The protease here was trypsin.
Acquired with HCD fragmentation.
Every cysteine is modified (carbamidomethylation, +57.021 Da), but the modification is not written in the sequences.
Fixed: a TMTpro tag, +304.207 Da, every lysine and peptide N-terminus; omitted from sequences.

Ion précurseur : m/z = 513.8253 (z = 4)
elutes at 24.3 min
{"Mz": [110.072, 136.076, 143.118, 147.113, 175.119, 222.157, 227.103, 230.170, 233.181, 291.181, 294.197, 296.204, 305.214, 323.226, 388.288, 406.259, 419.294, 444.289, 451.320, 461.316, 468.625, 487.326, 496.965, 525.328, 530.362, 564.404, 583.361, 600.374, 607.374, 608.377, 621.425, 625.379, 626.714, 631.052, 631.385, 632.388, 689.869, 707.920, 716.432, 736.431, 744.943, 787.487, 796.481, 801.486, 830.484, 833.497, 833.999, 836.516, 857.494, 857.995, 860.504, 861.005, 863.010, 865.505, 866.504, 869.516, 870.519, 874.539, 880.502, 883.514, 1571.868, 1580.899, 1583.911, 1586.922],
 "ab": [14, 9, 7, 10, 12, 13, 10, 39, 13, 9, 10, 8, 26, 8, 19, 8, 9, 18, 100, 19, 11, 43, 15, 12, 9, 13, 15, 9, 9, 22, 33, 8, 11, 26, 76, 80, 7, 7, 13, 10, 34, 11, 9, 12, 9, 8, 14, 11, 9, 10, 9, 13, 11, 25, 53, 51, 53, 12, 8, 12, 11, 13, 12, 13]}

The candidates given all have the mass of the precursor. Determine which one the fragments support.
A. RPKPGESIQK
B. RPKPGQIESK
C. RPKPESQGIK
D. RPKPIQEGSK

C = RPKPESQGIK. Matching the b and y ions to the spectrum gives 4 for A, 4 for B, 11 for C and 4 for D.

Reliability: almost certain
What each peak is:
451.320 y1
564.404 y2
621.425 y3
836.516 y5
796.481 y9^2+
461.316 b1
406.259 b5^3+
716.432 b7^2+
744.943 b8^2+
496.965 b8^3+
801.486 b9^2+
787.487 y9-18^2+
487.326 b3-17^2+
600.374 b5-17^2+
707.920 b7-17^2+
736.431 b8-17^2+
305.214 whole tag